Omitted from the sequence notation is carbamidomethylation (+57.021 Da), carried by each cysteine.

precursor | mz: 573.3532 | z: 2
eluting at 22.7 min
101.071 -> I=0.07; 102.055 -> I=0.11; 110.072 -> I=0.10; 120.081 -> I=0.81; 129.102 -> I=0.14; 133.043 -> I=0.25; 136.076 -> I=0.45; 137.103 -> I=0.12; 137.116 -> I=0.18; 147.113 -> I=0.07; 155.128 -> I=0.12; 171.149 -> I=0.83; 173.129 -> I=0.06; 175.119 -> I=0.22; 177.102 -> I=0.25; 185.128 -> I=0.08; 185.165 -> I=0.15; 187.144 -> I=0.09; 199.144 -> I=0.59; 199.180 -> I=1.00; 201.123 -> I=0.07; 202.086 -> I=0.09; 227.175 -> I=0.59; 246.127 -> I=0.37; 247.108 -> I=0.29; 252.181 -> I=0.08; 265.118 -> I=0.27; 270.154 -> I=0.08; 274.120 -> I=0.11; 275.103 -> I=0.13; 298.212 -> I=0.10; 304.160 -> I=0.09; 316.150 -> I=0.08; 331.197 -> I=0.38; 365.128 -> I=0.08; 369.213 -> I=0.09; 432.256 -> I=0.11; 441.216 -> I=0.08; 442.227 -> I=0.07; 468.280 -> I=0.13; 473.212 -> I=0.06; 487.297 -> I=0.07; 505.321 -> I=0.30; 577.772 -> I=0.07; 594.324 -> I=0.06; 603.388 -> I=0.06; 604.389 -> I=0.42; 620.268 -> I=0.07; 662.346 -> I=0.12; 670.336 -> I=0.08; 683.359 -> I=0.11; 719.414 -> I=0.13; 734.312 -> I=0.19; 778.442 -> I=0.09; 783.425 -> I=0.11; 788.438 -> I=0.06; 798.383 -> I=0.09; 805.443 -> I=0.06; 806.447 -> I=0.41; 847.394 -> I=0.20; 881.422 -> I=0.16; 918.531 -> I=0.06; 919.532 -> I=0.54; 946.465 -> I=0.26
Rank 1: IIISDVPSR(+10)K(+8) (99%)
Formula: C38[13C]12H90N8[15N]6O15 | Calculated monoisotopic mass: 1144.6935 Da | Precursor mass error: -1.4 ppm | Share of listed intensity explained: 30%
Interpreted peaks:
  199.18 a2
  227.18 b2
  919.53 y8
  604.39 y5
  806.45 y7
  505.32 y4
  137.12 y1-H2O
  719.41 y6
  155.13 y1
  316.15 int. ISD
  788.44 y7-H2O

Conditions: Sample from Homo sapiens. The study seeks nuclear proteins that bind specifically to nucleosomes carrying H2A lysine 119 monoubiquitination. Immobilised unmodified H2A or H2AK119ub1 mononucleosomes were incubated with SILAC light or heavy 293T nuclear extracts, and the pull-downs were combined and analysed in forward and label-swapped reverse experiments, each in duplicate. Experimental condition: strain: HEK293T; material: nuclear extract pull-down; extract: mononucleosome pull-down, in-gel digest; bait: H2AK119ub1 mononucleosome and unmodified H2A mononucleosome mixed. Protease used: trypsin. Mass spectrometer Q Exactive, fragmentation HCD.